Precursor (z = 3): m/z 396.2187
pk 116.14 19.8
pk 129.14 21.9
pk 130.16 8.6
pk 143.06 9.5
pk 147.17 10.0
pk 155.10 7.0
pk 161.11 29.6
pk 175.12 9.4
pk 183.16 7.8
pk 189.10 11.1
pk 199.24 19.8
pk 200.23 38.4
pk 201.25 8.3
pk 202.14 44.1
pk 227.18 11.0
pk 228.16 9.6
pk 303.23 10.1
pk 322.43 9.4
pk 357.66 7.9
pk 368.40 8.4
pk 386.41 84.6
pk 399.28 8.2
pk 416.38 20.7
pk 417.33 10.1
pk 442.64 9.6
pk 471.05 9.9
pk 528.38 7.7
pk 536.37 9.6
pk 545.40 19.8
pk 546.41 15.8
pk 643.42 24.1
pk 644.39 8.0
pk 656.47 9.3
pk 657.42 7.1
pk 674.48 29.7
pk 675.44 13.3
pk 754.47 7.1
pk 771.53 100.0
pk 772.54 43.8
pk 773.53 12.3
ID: TSNLPEELRK
Confidence: 99%
Mods: none
Chemical formula: C50H87N15O18
Explained intensity: 56%
Bond coverage: 6 of 9
Protein: E3 ubiquitin ligase TRAF3IP2 (TRAF3IP2, O43734)
Taxon: Homo sapiens
Observed mass: 1185.634 Da
Fragment ions: y(1)+ (147.17), y(3)+ (416.38), y(4)+ (545.40), y(5)+ (674.48), y(6)+ (771.53), b(2)+ (189.10), y(1)-H2O+ (129.14), y(4)-NH3+ (528.38), y(5)-H2O+ (656.47), a(2)+ (161.11), b(3)+ or y(2)+ (303.23), y(6)++ or b(7)++ (386.41), b(4)-NH3+ or y(3)-NH3+ (399.28), y(5)+ M+1 (675.44), y(6)+ M+1 (772.54)

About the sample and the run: enzyme=trypsin. Note that the data were acquired on Orbitrap Fusion with HCD fragmentation. Fragments were measured at unit resolution, so match them within 0.5 m/z.